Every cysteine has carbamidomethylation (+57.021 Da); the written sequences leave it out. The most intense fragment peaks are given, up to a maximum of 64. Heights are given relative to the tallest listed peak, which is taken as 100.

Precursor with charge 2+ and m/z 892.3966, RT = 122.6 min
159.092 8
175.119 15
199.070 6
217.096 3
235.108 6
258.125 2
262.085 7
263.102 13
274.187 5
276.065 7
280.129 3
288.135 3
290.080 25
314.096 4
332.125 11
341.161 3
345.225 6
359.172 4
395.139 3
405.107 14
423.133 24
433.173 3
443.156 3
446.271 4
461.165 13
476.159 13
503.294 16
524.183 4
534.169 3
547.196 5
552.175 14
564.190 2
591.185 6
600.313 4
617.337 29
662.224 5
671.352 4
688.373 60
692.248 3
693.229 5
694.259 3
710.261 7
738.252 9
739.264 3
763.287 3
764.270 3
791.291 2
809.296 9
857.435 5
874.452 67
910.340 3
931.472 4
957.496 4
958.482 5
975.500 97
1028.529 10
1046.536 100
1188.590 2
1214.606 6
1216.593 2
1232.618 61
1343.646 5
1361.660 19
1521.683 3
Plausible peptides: {"FDCEWATWANGTAVR": "high"}
Mods: only the fixed ones
Chemical formula: C79H110N22O24S
Monoisotopic mass: 1782.7784 Da
Error: +0.1 ppm
Explained intensity: 89%
Cleavages seen: 13 of 14
Protein match: 2-methylcitrate dehydratase (B9G79_06770, A0A1Z3N741)
Location: 90-104
Protein's organism: Bdellovibrio bacteriovorus
Measured neutral mass: 1782.779 Da
Residues the ladder does not order: F1-D2
Labelled peaks: immonium W at 159.092; y_1 at 175.119; a_2 at 235.108; int(WA) at 258.125; int(CE-CO) at 262.085; b_2 at 263.102; y_2 at 274.187; int(DC) at 276.065; int(TW) at 288.135; int(CE) at 290.080; int(WAT-H2O) at 341.161; y_3 at 345.225; int(WAT) at 359.172; a_3 at 395.139; int(DCE) at 405.107; b_3 at 423.133; y_4 at 446.271; int(CEW) at 476.159; y_5 at 503.294; a_4 at 524.183; b_4-H2O at 534.169; int(CEWA) at 547.196; b_4 at 552.175; int(DCEW) at 591.185; y_6-NH3 at 600.313; y_6 at 617.337; y_7-NH3 at 671.352; y_7 at 688.373; a_5 at 710.261; b_5 at 738.252; b_6 at 809.296; y_8 at 874.452; b_7 at 910.340; y_9-H2O at 957.496; y_9-NH3 at 958.482; y_9 at 975.500; y_10-H2O at 1028.529; y_10 at 1046.536; y_11-H2O at 1214.606; y_11 at 1232.618; y_12-H2O at 1343.646; y_12 at 1361.660; y_13 at 1521.683

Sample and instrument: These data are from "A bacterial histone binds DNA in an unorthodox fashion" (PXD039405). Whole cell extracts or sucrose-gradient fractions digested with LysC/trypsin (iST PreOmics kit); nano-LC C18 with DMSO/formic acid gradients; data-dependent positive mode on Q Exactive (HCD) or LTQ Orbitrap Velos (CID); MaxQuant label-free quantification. Experimental condition: organism: Bdellovibrio bacteriovorus; material: cells; extract: whole cell extract; method: Q Exactive, HCD, 120 min gradient. Protease for the digest: trypsin. The experiment used HCD for fragmentation.